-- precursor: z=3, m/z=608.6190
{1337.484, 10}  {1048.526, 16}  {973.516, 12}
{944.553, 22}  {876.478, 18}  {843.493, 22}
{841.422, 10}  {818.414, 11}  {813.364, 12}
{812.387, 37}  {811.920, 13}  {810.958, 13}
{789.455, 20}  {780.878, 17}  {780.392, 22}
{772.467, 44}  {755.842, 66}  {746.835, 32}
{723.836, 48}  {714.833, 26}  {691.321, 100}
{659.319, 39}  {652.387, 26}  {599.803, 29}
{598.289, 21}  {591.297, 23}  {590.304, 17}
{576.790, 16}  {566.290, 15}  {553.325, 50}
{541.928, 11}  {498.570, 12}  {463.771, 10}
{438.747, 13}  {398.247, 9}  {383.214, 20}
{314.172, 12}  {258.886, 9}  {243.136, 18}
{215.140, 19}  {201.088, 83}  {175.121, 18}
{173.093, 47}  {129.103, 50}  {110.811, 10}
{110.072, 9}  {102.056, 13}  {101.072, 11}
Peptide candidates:
* AEIEGEM(+15.99)GDSHVGLHAR | 0.99
PTMs: oxidation on M7; Monoisotopic mass: 1822.8268 Da; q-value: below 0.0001; Observed mass: 1822.835 Da
Labelled peaks:
* 102.056 = imm(E)
* 110.072 = imm(H)
* 173.093 = a2
* 175.121 = y1
* 201.088 = b2
* 215.140 = int. EI-CO
* 243.136 = int. EI
* 314.172 = b3
* 383.214 = y3
* 438.747 = y8²⁺
* 541.928 = y15³⁺
* 553.325 = y5
* 566.290 = y11-CH4SO²⁺
* 598.289 = y11²⁺
* 652.387 = y6
* 659.319 = y13-CH4SO²⁺
* 691.321 = y13²⁺
* 746.835 = y14-H2O²⁺
* 755.842 = y14²⁺
* 789.455 = y7
* 812.387 = y15²⁺
* 876.478 = y8
* 973.516 = y9-H2O
* 1048.526 = y10

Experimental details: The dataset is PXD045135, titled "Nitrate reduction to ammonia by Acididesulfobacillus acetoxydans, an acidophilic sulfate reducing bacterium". The sample originates from Acididesulfobacillus acetoxydans. Conditions of this sample: strain: DSM 29876; material: cells; medium: anoxic basal medium with glycerol and yeast extract; time: mid-exponential phase; treatment: nitrate as electron acceptor (20 mM nitrate). The digestion used trypsin. Recorded with HCD fragmentation (instrument: Orbitrap Exploris 480).